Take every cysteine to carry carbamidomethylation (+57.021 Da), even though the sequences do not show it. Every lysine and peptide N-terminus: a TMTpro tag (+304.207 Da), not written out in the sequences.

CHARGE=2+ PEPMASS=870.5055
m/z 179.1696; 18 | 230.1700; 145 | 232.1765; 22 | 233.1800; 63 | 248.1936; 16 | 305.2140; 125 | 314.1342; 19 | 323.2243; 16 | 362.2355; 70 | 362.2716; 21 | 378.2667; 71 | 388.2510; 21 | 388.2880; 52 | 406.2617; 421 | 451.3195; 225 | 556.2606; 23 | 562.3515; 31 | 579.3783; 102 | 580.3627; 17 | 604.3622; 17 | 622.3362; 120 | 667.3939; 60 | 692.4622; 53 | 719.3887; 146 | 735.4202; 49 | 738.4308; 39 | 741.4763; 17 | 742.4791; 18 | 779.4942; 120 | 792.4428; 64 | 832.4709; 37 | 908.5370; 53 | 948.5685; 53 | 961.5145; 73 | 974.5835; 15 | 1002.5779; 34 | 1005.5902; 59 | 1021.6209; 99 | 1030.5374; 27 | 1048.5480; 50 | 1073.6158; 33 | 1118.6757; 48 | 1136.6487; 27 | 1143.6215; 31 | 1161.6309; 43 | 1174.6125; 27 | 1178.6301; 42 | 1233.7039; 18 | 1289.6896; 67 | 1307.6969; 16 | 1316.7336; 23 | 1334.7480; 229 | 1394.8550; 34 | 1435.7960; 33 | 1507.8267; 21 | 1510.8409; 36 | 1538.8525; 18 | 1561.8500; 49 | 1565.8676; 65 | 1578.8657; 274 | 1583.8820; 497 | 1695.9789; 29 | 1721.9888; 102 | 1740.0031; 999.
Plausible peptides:
- TTDLGPLASEK 99%
Explained intensity: 51% | Bonds covered: 9 of 10 | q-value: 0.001 | Taxon: Python bivittatus
Annotated peaks: 305.2140 is cleaved tag | 378.2667 is a1 | 406.2617 is b1 | 451.3195 is y1 | 562.3515 is y2-H2O | 580.3627 is y2 | 622.3362 is b3 | 667.3939 is y3 | 735.4202 is b4 | 738.4308 is y4 | 792.4428 is b5 | 948.5685 is y6 | 974.5835 is a7 | 1002.5779 is b7 | 1005.5902 is y7 | 1073.6158 is b8 | 1118.6757 is y8 | 1233.7039 is y9 | 1289.6896 is b10 | 1316.7336 is y10-H2O | 1334.7480 is y10 | 1740.0031 is precursor
Likely co-fragmented peptide: TPTDLESLQK/2 at m/z 870.51, with 579.3783 is y2 | 604.3622 is b3 | 692.4622 is y3 | 719.3887 is b4 | 779.4942 is y4 | 832.4709 is b5 | 908.5370 is y5 | 961.5145 is b6 | 1021.6209 is y6 | 1048.5480 is b7 | 1136.6487 is y7 | 1161.6309 is b8

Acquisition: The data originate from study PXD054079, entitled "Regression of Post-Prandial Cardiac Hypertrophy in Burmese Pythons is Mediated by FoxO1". Organism(s): Python bivittatus. The digesting enzyme was trypsin. Measurements were performed with Q Exactive HF-X as the instrument. Fragment m/z values are singly charged equivalents where a charge could be assigned, and as recorded otherwise.